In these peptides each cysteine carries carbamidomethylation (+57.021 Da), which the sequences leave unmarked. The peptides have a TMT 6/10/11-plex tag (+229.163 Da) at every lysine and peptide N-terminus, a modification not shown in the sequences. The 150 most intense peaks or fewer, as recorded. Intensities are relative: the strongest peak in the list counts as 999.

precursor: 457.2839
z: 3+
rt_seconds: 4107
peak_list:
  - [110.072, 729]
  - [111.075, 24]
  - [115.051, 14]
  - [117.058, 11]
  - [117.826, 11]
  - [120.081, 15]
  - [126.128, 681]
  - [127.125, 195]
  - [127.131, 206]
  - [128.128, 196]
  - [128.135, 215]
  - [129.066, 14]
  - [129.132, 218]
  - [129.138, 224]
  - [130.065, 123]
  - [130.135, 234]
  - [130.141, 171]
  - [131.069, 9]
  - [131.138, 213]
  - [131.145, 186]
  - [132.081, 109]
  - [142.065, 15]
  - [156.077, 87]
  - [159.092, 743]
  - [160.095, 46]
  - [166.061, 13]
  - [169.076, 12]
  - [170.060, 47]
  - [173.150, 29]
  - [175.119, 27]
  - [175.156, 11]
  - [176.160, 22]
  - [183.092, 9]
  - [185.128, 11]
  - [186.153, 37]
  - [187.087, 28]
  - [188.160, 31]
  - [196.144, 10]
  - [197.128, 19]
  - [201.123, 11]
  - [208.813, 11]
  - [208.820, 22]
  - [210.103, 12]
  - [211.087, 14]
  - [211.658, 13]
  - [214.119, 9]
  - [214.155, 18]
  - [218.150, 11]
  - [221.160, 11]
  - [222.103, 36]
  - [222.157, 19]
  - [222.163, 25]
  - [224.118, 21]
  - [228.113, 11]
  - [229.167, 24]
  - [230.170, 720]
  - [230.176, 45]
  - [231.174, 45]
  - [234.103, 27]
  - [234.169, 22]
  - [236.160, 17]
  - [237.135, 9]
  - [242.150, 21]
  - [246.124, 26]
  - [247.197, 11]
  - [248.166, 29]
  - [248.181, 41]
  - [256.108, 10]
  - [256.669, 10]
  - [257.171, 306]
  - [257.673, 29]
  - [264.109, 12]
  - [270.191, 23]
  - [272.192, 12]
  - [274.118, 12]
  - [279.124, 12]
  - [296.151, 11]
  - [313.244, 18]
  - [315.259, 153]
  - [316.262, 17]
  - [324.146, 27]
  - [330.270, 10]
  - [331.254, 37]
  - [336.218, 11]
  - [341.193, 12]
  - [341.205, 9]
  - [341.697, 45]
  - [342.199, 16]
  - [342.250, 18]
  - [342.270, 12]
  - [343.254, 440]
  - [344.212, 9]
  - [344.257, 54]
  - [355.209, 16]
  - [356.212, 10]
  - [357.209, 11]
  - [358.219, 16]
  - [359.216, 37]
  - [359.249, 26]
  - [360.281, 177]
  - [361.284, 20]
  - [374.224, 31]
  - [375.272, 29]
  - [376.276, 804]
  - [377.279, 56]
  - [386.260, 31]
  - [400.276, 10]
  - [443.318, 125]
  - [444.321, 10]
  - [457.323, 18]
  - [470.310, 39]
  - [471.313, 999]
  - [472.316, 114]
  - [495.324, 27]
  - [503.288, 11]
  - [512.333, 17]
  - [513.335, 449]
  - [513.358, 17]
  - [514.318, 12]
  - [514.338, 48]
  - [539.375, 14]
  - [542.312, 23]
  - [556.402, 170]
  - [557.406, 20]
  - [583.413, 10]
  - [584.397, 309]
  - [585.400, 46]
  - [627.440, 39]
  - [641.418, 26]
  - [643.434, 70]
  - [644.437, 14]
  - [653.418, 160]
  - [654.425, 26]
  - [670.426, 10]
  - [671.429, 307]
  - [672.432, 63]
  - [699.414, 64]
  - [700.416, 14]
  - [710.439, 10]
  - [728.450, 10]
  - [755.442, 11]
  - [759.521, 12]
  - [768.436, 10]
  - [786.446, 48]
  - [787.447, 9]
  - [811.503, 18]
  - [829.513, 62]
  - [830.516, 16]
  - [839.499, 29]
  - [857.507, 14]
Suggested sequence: LQISWHK 99%
PTMs: only the fixed ones; Error: +1.1 ppm; Backbone bonds with an ion: 6 of 6; Protein's organism: Homo sapiens; Precursor neutral mass: 1368.830 Da; Order taken from the database: none
Peak identities: 110.072 is Imm-H, 111.075 is Imm-H M+1, 126.128 is reporter, 127.125 is reporter, 127.131 is reporter, 128.128 is reporter, 128.135 is reporter, 129.132 is reporter, 129.138 is reporter, 130.135 is reporter, 130.141 is reporter, 131.138 is reporter, 131.145 is reporter, 159.092 is Imm-W, 160.095 is Imm-W M+1, 201.123 is int(IS), 214.155 is int(QI-CO), 230.170 is cleaved tag, 231.174 is cleaved tag M+1, 242.150 is int(QI), 246.124 is int(SW-CO), 256.108 is int(SW-H2O), 257.171 is y2++, 257.673 is y2++ M+1, 274.118 is int(SW), 296.151 is int(WH-CO), 315.259 is a1+, 316.262 is a1+ M+1, 324.146 is int(WH), 341.697 is y3-NH3++, 342.199 is y3-NH3++ M+1, 343.254 is b1+, 344.257 is b1+ M+1, 359.249 is y1-NH3+, 376.276 is y1+, 377.279 is y1+ M+1, 443.318 is a2+, 444.321 is a2+ M+1, 471.313 is b2+, 472.316 is b2+ M+1, 495.324 is y2-H2O+, 513.335 is y2+, 514.338 is y2+ M+1, 556.402 is a3+, 557.406 is a3+ M+1, 584.397 is b3+, 585.400 is b3+ M+1, 643.434 is a4+, 644.437 is a4+ M+1, 653.418 is b4-H2O+, 654.425 is b4-H2O+ M+1, 671.429 is b4+, 672.432 is b4+ M+1, 699.414 is y3+, 700.416 is y3+ M+1, 768.436 is y4-H2O+, 786.446 is y4+, 787.447 is y4+ M+1, 829.513 is a5+, 830.516 is a5+ M+1, 839.499 is b5-H2O+, 857.507 is b5+

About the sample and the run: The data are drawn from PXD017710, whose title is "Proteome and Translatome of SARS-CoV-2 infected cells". This one is from Homo sapiens. The sample: run type: fraction series; material: cells; fraction: 8. Cleavage enzyme: trypsin. How were the spectra acquired? On Q Exactive HF, using HCD.